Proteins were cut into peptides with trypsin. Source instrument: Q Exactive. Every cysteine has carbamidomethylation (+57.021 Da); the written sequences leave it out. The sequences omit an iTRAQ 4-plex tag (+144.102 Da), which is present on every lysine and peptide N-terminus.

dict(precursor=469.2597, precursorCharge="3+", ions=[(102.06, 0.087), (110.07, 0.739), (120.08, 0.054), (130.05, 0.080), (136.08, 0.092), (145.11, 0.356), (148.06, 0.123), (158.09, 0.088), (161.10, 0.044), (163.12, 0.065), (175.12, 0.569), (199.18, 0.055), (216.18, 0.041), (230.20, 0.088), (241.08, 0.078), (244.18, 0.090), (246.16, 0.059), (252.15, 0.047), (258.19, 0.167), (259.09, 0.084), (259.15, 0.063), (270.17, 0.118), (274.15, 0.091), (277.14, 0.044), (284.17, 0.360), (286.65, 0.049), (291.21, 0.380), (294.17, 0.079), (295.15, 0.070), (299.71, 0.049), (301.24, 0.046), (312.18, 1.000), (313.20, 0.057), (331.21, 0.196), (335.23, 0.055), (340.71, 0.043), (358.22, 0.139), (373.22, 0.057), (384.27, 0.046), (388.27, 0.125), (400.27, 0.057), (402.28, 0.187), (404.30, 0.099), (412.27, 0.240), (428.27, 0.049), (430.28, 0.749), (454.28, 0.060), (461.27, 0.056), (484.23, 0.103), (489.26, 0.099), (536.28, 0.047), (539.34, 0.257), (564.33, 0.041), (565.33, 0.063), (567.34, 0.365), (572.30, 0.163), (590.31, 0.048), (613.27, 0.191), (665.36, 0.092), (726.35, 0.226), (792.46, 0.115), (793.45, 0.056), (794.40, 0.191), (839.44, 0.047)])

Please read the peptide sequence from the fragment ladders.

Precursor record: m/z 469.2597 | charge 3+ | neutral mass 1404.757 Da.

y series, read from the C-terminus, starting from water plus a proton (19.018):
y1 175.12: +156.10 = R
y2 312.18: +137.06 = H
y4 484.23: +172.05 = a gap (could be D + G, in either order)
y5 613.27: +129.04 = E
y6 726.35: +113.08 = L/I
y7 839.44: +113.09 = L/I
Gap between the last y ion and the whole peptide (MH+): 566.32 = an unassigned stretch

Reading from the N-terminal end, the b series starts at a proton (1.007):
b1 244.18: +243.17 = V with the terminal +144.10
b2 331.21: +87.03 = S
b3 430.28: +99.07 = V
b4 567.34: +137.06 = H

The steps fix VSVHLLE<172.05>HR, where a mass stands for residues that they leave open. Each L may be isoleucine.

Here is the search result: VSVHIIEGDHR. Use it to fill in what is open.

The gap of 172.05 is GD, calculated 172.048.
Whole peptide: calculated 1404.760 Da, measured 1404.757.

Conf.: 0.99
Peak identities: 312.18 -> y2; 430.28 -> b3; 110.07 -> Imm-H; 175.12 -> y1; 567.34 -> b4; 284.17 -> b4^2; 145.11 -> cleaved tag; 539.34 -> a4; 412.27 -> b3-18; 726.35 -> y6; 331.21 -> b2; 613.27 -> y5; 402.28 -> a3; 484.23 -> y4; 244.18 -> b1; 158.09 -> y1-17; 102.06 -> Imm-E; 294.17 -> y2-18; 295.15 -> y2-17; 313.20 -> b2-18; 839.44 -> y7; 340.71 -> b5^2; 216.18 -> a1